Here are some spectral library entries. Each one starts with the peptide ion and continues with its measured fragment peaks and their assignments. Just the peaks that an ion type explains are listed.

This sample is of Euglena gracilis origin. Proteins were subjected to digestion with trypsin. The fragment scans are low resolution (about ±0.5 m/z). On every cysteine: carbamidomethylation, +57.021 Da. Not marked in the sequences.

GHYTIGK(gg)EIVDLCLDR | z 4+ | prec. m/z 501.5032
290.11 13 y2
358.12 16 b3
403.20 99 y3
404.20 27 y3 isotope
431.20 16 a4
459.17 14 b4
557.26 17 b9++
563.23 100 y4
564.23 25 y4 isotope
601.31 18 a6
629.28 15 b6
791.35 42 y6
Confidence: 99%

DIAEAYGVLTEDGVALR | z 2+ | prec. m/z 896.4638
300.13 17 b3
359.21 28 y3
429.17 28 b4
500.21 71 b5
630.34 18 y6
635.28 16 a6
663.27 43 b6
720.30 37 b7
860.42 42 y8
861.42 17 y8 isotope
887.45 14 precursor-H2O++
932.46 16 b9
973.53 97 y9
974.52 15 y9 isotope
1072.59 15 y10
1129.62 100 y11
1130.62 45 y11 isotope
1292.68 19 y12
Confidence: 99%

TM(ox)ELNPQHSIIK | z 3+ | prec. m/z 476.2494
351.63 18 b6++
373.25 28 y3
378.10 42 b3
411.72 100 y7++
460.28 43 y4
468.73 35 y8++
491.19 20 b4
518.71 19 b9-H2O++
527.93 22 b9++
589.81 22 y10++
597.34 82 y5
605.23 27 b5
822.46 81 y7
823.47 48 y7 isotope
936.50 49 y8
Confidence: 99%

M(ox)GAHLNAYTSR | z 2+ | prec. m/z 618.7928
363.17 60 y3
413.13 35 b4
481.22 48 y8++
498.22 30 a5
526.21 67 y4 or b5
597.28 87 y5
609.76 67 precursor-H2O++
711.31 82 y6
824.41 100 y7
825.41 50 y7 isotope
961.49 37 y8
Confidence: 99%